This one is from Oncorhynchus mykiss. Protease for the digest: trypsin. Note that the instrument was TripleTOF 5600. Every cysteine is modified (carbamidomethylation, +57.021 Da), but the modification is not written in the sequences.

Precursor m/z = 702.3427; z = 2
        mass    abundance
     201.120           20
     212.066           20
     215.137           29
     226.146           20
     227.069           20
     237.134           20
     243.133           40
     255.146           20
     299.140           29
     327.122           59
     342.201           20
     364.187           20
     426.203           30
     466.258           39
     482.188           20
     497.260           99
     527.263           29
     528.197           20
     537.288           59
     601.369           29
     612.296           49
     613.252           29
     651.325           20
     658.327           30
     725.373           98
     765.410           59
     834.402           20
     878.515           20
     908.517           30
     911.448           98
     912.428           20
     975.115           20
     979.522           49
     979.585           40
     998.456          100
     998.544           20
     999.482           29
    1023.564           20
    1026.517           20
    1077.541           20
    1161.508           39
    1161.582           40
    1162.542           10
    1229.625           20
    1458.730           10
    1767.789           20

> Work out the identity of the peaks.
497.260 y4, 612.296 y5 +D, 725.373 y6 +L, 911.448 y7 +W, 243.133 b2 +IE, 215.137 a2

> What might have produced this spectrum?
IEYSWLDGQHR (prob. 98%)